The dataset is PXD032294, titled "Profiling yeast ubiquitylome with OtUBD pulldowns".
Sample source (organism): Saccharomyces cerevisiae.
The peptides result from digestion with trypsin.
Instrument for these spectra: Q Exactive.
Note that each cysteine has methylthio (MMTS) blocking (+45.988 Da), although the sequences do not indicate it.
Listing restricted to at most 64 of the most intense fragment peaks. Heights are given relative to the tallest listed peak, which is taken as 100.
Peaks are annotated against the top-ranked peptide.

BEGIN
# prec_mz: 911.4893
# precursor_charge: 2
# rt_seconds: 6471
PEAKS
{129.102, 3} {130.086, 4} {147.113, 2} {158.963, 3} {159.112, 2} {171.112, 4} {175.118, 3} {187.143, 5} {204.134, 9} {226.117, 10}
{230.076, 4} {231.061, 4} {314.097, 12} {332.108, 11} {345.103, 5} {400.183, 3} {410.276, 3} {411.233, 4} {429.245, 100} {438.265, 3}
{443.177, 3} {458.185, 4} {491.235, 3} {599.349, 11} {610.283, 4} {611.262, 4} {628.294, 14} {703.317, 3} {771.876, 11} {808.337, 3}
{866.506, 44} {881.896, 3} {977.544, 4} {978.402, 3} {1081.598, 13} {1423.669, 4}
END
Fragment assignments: 429.245 y4; 866.506 y9; 628.294 b6; 1081.598 y11; 599.349 y6; 226.117 int QP; 204.134 y2; 345.103 int NDD; 977.544 y10-NH3; 231.061 int DD; 411.233 y4-H2O; 130.086 y1-NH3; 611.262 b6-NH3; 171.112 b2; 458.185 int INDD; 610.283 b6-H2O; 230.076 int ND; 129.102 y1-H2O; 400.183 int GIND; 147.113 y1
First choice: IGINDDISQPGIGIPQGK
Estimated confidence: very likely, 90%
Other candidates: none close
Theoretical neutral mass: 1820.9632 Da
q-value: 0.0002
Protein match: Serine/threonine-protein kinase Haspin homolog ALK1 (ALK1, P43633)
Species: Saccharomyces cerevisiae
Precursor neutral mass: 1820.964 Da